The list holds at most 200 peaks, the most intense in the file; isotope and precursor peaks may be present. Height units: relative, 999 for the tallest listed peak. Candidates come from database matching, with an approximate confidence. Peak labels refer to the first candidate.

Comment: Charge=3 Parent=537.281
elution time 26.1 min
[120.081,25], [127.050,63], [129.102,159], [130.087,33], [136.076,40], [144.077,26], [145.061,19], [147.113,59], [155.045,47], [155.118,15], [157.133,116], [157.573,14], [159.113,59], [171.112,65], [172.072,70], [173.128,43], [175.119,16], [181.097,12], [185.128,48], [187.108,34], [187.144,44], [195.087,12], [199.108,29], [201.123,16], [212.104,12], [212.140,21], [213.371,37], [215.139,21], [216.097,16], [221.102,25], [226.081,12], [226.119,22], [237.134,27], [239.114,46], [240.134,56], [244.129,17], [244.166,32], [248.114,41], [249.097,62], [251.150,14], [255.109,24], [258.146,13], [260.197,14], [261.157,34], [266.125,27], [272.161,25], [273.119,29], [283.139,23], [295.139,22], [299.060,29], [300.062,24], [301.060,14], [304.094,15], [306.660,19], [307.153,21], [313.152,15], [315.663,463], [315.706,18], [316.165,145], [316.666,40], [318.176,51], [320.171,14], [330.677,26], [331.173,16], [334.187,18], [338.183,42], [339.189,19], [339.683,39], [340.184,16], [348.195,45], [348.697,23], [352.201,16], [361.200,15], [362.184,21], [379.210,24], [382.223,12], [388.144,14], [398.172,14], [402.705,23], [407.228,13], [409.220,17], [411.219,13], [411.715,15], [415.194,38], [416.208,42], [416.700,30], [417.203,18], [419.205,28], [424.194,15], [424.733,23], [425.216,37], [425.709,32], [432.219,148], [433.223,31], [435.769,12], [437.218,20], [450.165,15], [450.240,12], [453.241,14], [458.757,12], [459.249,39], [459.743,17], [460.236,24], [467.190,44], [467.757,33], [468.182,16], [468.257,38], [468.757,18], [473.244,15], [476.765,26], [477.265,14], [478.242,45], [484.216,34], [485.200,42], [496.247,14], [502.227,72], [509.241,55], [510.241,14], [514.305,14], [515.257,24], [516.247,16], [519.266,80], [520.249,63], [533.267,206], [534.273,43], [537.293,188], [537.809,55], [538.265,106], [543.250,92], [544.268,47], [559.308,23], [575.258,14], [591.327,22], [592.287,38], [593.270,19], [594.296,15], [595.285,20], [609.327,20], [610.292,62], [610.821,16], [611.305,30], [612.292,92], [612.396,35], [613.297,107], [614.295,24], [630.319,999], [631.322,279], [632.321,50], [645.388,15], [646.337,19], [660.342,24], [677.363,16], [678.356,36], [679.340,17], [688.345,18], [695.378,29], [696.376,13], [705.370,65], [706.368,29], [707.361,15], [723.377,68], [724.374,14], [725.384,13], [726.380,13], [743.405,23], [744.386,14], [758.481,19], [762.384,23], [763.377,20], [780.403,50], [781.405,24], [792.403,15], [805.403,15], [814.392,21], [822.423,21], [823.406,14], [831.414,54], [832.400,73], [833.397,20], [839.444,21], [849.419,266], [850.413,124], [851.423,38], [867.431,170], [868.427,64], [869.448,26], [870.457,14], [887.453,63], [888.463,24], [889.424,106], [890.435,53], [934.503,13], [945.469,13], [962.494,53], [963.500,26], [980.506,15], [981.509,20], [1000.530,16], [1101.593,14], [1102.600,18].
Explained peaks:
* 147.113 = y1
* 261.157 = y2
* 318.176 = y3
* 432.219 = y4
* 533.267 = y5
* 630.319 = y6
* 315.663 = y6 2+
* 743.405 = y7
* 887.453 = y9
* 1000.530 = y10
* 1101.593 = y11
* 172.072 = b2
* 273.119 = b3
* 509.241 = b5
* 610.292 = b6
* 723.377 = b7
* 780.403 = b8
* 867.431 = b9
* 980.506 = b10
* 129.102 = y1-H2O
* 130.087 = y1-NH3
* 244.129 = y2-NH3
* 415.194 = y4-NH3
* 515.257 = y5-H2O
* 516.247 = y5-NH3
* 613.297 = y6-NH3
* 306.660 = y6-H2O 2+
* 307.153 = y6-NH3 2+
* 869.448 = y9-H2O
* 610.821 = y12-H2O 2+
* 611.305 = y12-NH3 2+
* 155.045 = b2-NH3
* 255.109 = b3-H2O
* 592.287 = b6-H2O
* 593.270 = b6-NH3
* 705.370 = b7-H2O
* 762.384 = b8-H2O
* 763.377 = b8-NH3
* 849.419 = b9-H2O
* 425.216 = b9-H2O 2+
* 425.709 = b9-NH3 2+
* 962.494 = b10-H2O
* 144.077 = a2
* 695.378 = a7
* 127.050 = internal-GS-H2O
* 145.061 = internal-GS
* 171.112 = internal-IG
* 173.128 = internal-TV-CO
* 181.097 = internal-PT-H2O
* 187.144 = internal-TI-CO
* 199.108 = internal-PT
* 201.123 = internal-TV
* 215.139 = internal-TI
* 216.097 = internal-NT
* 221.102 = internal-HT-H2O
* 237.134 = internal-VH
* 239.114 = internal-HT
* 240.134 = internal-IGS-H2O
* 258.146 = internal-IGS
* 272.161 = internal-TIG
* 295.139 = internal-PTN-H2O
* 313.152 = internal-PTN
* 320.171 = internal-TVH-H2O
* 338.183 = internal-TVH
* 409.220 = internal-HTIG
* 484.216 = internal-PTNGN
* 316.165 = y6 2+ M+1
* 316.666 = y6 2+ M+2
* 339.189 = internal-TVH M+1
* 433.223 = y4 M+1
* 510.241 = b5 M+1
* 534.273 = y5 M+1
* 614.295 = y6-NH3 M+1
* 631.322 = y6 M+1
* 632.321 = y6 M+2
* 696.376 = a7 M+1
* 706.368 = b7-H2O M+1
* 724.374 = b7 M+1
* 725.384 = b7 M+2
* 781.405 = b8 M+1
* 868.427 = b9 M+1
* 870.457 = y9-H2O M+1
* 888.463 = y9 M+1
* 963.500 = b10-H2O M+1
* 1102.600 = y11 M+1
Candidate sequences:
* GNTVHTIGSLPTNGNK | near certain
Modifications: none
Calculated mass: 1608.8220 Da
Bond coverage: 13 of 15
Observed mass: 1608.821 Da
Order taken from the database: G1-N2, V4-H5
Likely interfering peptide: ALGGESPSDIK/2 at m/z 537.28, with b2 185.128, y2 260.197, y5 559.308, y6 646.337, y8 832.400, y9 889.424

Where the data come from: Taxonomy: Maribacter sp. MAR_2009_72. Experimental condition: strain: MAR_2009_72 (DSM 29384); material: cells; medium: HaHa_100V with 0.3 g/L casamino acids; treatment: galactose; dose: 2 g/L; time: harvest at OD600 0.25. Peptides were generated by digestion with trypsin. Acquired on Q Exactive HF with HCD.